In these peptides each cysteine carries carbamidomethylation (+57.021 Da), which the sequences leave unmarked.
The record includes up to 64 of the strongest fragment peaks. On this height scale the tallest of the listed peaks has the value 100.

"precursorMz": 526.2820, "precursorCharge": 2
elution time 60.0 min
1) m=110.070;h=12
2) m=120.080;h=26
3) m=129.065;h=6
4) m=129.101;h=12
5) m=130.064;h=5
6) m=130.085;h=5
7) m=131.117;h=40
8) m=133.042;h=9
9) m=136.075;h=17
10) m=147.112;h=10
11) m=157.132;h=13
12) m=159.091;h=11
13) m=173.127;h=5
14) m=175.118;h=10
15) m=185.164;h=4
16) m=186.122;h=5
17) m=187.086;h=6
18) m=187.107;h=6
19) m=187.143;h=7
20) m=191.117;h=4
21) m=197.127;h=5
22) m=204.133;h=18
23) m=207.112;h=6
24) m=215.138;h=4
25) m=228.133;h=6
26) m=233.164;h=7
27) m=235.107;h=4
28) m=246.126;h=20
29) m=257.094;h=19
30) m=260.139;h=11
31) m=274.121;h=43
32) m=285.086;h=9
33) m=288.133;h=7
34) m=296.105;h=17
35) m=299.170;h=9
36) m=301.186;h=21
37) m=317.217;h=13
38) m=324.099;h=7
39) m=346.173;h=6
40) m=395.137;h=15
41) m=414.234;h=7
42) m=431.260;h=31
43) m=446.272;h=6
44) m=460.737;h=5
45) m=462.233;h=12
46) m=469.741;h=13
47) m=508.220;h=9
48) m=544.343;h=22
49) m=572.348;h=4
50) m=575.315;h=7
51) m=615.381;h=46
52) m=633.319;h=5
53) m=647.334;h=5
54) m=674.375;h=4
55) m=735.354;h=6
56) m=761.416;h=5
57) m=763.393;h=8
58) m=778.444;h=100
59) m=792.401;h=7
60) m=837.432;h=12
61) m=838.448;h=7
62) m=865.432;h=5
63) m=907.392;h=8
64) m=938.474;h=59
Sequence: ICYAINLGK, secure
PTMs: only the fixed ones
Mass error: -3.6 ppm
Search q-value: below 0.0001
Protein: DCC-interacting protein 13-beta (APPL2, Q8NEU8)
Organism: Homo sapiens
Assignments:
129.101  y1-H2O
130.085  y1-NH3
133.042  imm C(cam)
136.075  imm Y
147.112  y1
186.122  y2-H2O
187.107  y2-NH3
204.133  y2
207.112  int. YA-CO
228.133  int. IN
235.107  int. YA
246.126  a2
274.121  b2
296.105  int. CY-CO
299.170  int. AIN
317.217  y3
324.099  int. CY
395.137  int. CYA
414.234  y4-NH3
431.260  y4
462.233  int. YAIN
469.741  y8^2+
508.220  b4
544.343  y5
615.381  y6
735.354  b6
761.416  y7-NH3
778.444  y7
938.474  y8

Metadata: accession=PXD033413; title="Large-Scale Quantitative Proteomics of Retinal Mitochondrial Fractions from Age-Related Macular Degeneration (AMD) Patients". The sample was taken from Homo sapiens. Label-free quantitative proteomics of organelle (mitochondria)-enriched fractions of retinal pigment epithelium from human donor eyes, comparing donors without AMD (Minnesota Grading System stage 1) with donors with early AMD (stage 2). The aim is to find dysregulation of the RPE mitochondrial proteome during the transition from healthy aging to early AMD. Sample conditions: material: retinal pigment epithelium, organelle-enriched fraction; clinical group: early AMD (Minnesota Grading System stage 2). Proteolytic enzyme: trypsin. Mass spectrometer used: Orbitrap Fusion Lumos.